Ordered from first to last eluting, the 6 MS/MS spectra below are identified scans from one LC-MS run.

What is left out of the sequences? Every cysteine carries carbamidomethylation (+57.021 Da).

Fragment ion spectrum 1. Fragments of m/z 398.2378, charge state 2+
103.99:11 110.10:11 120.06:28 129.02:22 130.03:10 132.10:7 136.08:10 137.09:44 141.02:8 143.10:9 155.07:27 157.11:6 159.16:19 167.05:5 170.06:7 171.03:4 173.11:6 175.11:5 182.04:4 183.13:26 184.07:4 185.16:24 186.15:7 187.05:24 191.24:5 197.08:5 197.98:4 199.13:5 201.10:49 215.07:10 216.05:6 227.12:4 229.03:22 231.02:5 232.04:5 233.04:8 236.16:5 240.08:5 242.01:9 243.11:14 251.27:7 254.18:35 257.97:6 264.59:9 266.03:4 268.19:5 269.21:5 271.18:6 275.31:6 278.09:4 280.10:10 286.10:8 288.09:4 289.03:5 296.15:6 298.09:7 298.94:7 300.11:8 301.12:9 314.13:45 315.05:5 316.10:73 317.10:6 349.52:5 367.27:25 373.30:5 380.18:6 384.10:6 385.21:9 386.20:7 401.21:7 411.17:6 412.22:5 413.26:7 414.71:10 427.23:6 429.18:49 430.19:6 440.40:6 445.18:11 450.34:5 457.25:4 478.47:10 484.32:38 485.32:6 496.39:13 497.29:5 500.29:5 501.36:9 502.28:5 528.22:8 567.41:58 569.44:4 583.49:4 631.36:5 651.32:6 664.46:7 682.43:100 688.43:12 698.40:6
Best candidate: LDAELVK[+8.0142]
Confidence: 99%
Mods: a heavy SILAC label on K7; Cleavages seen: 6 of 6; Protein match: Charged multivesicular body protein 5 (CHMP5, Q9NZZ3); Residues whose order the peaks leave open: none
Assignments: 137.09 is y1-H2O; 155.07 is y1; 201.10 is a2; 229.03 is b2; 236.16 is y2-H2O; 254.18 is y2; 300.11 is b3; 367.27 is y3; 411.17 is b4-H2O; 429.18 is b4; 430.19 is b4 isotope; 496.39 is y4; 497.29 is y4 isotope; 567.41 is y5; 682.43 is y6

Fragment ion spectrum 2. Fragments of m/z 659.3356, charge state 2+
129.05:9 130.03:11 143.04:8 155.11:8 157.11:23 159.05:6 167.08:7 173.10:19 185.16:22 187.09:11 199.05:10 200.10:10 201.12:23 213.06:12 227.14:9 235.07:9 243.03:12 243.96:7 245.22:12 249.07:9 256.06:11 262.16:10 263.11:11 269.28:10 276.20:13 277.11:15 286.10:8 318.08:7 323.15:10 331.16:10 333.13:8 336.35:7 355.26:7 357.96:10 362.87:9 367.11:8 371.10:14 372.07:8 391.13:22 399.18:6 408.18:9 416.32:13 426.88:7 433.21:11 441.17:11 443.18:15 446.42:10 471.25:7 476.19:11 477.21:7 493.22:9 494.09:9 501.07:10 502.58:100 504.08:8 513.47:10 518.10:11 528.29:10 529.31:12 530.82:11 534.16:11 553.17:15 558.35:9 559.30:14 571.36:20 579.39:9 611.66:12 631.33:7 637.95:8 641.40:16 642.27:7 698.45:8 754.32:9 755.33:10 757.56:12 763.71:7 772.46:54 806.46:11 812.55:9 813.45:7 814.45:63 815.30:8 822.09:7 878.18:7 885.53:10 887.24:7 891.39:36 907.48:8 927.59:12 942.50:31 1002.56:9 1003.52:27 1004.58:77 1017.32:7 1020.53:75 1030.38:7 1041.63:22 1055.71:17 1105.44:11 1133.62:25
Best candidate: FENLGVSSLGER[+10.0083]
Confidence: 99%
Mods: a heavy SILAC label on R12; Cleavages seen: 8 of 11; Protein match: Deoxynucleoside triphosphate triphosphohydrolase SAMHD1 (SAMHD1, Q9Y3Z3); Residues whose order the peaks leave open: F1-E2, V6-S7, S8-L9
Assignments: 167.08 is y1-H2O; 185.16 is y1; 249.07 is a2; 277.11 is b2; 371.10 is y3; 391.13 is b3; 476.19 is a4; 571.36 is y5; 757.56 is y7; 814.45 is y8; 815.30 is y8 isotope; 927.59 is y9; 1004.58 is b10; 1041.63 is y10; 1133.62 is b11

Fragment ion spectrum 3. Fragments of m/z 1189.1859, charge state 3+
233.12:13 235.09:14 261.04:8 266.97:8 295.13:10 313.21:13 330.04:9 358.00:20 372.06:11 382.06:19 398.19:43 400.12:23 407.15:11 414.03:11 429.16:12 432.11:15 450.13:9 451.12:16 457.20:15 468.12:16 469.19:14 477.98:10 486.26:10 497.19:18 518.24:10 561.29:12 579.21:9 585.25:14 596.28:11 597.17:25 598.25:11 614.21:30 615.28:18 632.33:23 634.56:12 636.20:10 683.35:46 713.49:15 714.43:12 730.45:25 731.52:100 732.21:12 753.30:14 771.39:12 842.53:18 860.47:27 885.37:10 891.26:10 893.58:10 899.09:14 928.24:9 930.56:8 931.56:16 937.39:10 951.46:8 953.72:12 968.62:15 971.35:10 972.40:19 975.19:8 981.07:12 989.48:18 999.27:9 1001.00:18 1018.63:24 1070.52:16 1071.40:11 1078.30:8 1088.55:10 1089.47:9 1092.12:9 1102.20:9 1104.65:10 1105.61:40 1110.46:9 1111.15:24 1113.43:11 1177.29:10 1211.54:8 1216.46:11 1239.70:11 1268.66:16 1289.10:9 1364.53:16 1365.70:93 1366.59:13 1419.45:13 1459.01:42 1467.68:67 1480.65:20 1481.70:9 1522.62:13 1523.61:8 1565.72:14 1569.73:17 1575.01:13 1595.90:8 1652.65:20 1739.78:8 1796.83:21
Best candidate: QGSGSSQPMEVQEGYGFGSGDDPYSSAEPHVSGVK[+8.0142]
Confidence: 99%
Mods: a heavy SILAC label on K35; Cleavages seen: 22 of 34; Protein match: Transcription intermediary factor 1-beta (TRIM28, Q13263); Residues whose order the peaks leave open: Q1-G4, S5-Q7, M9-E10, G14-Y15, G16-F17, A27-E28, S32-K35
Assignments: 313.21 is b4-NH3; 330.04 is b4; 398.19 is y4; 400.12 is b5-NH3; 497.19 is y5; 614.21 is b7-H2O; 632.33 is b7; 634.56 is y6; 683.35 is y13 2+; 713.49 is y7-H2O; 731.52 is y7; 860.47 is y8 or b9; 885.37 is b17 2+; 899.09 is y18 2+; 931.56 is y9; 971.35 is b10-H2O; 972.40 is y19 2+ or b10-NH3; 989.48 is b10; 1001.00 is y20 2+; 1018.63 is y10; 1070.52 is b11-H2O; 1071.40 is b11-H2O isotope; 1088.55 is b11 or y11-NH3; 1092.12 is b22-H2O 2+; 1105.61 is y11; 1111.15 is y22 2+; 1216.46 is b12; 1239.70 is y24 2+; 1268.66 is y12; 1289.10 is y25 2+; 1365.70 is y13; 1366.59 is y13 isotope; 1419.45 is y27 2+; 1467.68 is y28 2+; 1480.65 is y14; 1481.70 is y14 isotope; 1565.72 is b15; 1595.90 is y15; 1652.65 is y16; 1739.78 is y17; 1796.83 is y18

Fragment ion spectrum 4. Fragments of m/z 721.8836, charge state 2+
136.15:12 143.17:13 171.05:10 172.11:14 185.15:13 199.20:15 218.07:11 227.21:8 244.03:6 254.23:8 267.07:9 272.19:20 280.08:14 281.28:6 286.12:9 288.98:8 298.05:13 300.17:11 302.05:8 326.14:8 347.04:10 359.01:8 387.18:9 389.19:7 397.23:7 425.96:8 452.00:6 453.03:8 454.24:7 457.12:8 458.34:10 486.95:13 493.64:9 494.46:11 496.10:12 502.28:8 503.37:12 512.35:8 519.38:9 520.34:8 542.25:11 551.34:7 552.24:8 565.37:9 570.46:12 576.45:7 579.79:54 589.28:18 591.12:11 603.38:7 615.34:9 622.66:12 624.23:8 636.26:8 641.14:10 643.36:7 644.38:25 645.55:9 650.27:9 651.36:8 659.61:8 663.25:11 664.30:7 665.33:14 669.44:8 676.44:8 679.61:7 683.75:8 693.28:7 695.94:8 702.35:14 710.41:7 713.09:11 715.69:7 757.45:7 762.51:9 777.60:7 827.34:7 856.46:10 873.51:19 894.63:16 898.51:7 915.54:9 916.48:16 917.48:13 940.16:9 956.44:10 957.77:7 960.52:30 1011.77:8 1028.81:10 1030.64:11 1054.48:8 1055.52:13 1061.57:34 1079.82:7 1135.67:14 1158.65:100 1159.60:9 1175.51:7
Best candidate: GNLPTSGNISGFIR[+10.0083]
Confidence: 99%
Mods: a heavy SILAC label on R14; Cleavages seen: 9 of 13; Protein match: Dual E2 ubiquitin-conjugating enzyme/E3 ubiquitin-protein ligase BIRC6 (BIRC6, Q9NR09); Residues whose order the peaks leave open: G1-N2, G7-N8, G11-I13
Assignments: 172.11 is b2; 185.15 is y1; 267.07 is b3-H2O; 502.28 is y4; 542.25 is a6; 552.24 is b6-H2O; 570.46 is b6; 579.79 is y11 2+; 589.28 is y5; 702.35 is y6; 713.09 is p-H2O 2+; 856.46 is y8-NH3; 873.51 is y8; 960.52 is y9; 1061.57 is y10; 1158.65 is y11; 1159.60 is y11 isotope

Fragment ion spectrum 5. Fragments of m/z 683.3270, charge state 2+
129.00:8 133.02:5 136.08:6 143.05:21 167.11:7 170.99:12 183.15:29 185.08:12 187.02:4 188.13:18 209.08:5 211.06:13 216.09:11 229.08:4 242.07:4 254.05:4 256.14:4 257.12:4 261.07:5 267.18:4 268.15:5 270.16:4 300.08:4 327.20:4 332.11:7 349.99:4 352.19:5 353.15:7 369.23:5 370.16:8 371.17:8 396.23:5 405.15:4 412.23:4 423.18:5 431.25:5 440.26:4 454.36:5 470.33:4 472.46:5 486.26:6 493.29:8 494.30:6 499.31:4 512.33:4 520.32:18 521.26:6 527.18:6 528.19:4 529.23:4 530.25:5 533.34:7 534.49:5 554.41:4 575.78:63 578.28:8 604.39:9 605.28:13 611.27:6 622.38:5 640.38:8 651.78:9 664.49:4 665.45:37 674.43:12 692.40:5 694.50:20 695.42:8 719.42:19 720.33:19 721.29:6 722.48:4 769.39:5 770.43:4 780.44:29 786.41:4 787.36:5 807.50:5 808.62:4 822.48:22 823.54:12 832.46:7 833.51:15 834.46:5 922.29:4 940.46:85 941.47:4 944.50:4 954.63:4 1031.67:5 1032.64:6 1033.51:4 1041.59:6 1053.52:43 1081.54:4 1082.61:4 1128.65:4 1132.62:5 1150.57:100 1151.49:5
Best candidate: NTPLCDSFVFR[+10.0083]
Confidence: 99%
Mods: a heavy SILAC label on R11; Cleavages seen: 8 of 10; Protein match: Fatty acid CoA ligase Acsl3 (ACSL3, O95573); Residues whose order the peaks leave open: N1-T2, V9-F10
Assignments: 167.11 is y1-H2O; 185.08 is y1; 188.13 is a2; 216.09 is b2; 431.25 is y3; 575.78 is y9 2+; 578.28 is y4; 665.45 is y5; 674.43 is p-H2O 2+; 780.44 is y6; 940.46 is y7; 941.47 is y7 isotope; 1053.52 is y8; 1132.62 is y9-H2O; 1150.57 is y9; 1151.49 is y9 isotope

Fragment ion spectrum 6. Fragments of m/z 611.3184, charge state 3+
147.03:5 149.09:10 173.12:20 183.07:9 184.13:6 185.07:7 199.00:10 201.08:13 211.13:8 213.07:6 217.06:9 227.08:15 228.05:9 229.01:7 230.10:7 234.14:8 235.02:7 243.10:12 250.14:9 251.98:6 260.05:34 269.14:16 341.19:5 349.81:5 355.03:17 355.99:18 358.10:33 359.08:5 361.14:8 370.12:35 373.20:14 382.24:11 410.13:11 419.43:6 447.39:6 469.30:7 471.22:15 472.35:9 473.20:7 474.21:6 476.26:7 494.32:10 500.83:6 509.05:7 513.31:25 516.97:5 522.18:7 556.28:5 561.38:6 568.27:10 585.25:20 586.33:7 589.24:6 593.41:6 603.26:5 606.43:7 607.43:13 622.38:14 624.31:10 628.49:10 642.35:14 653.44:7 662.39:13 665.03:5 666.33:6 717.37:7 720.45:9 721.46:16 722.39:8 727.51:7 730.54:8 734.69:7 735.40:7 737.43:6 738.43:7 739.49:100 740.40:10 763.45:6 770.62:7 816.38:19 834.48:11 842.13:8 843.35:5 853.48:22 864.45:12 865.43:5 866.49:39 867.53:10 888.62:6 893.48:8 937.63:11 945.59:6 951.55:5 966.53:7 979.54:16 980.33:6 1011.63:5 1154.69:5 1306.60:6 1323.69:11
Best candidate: MQLK[+8.0142]PMEINPEMLNK[+8.0142]
Confidence: 99%
Mods: a heavy SILAC label on K4 and a heavy SILAC label on K15; Cleavages seen: 12 of 14; Protein match: Ubiquitin carboxyl-terminal hydrolase isozyme L1 (UCHL1, P09936); Residues whose order the peaks leave open: M1-Q2, N14-K15
Assignments: 243.10 is b2-NH3; 260.05 is b2; 269.14 is y2; 370.12 is y6 2+; 373.20 is b3; 382.24 is y3; 513.31 is y4; 606.43 is b5; 624.31 is y5-H2O; 642.35 is y5; 662.39 is y11 2+; 720.45 is b6-NH3; 721.46 is y12-H2O 2+ or y6-H2O; 730.54 is y12 2+; 737.43 is b6; 739.49 is y6; 740.40 is y6 isotope; 842.13 is y14-H2O 2+; 853.48 is y7; 866.49 is b7; 867.53 is b7 isotope; 966.53 is y8; 979.54 is b8; 1306.60 is y11-NH3; 1323.69 is y11

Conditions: Organism of origin: Homo sapiens. Experimental condition: strain: HEK293 Flp-In T-REx; material: whole cell lysate; medium: SILAC DMEM high glucose with 10% dialyzed FBS; time: 72 h after siRNA transfection; silac mix: TRABD siRNA versus non-targeting siRNA. Digestion was done with trypsin. Spectra from Orbitrap Ascend, fragmentation method HCD. Fragments were measured at unit resolution, so match them within 0.5 m/z.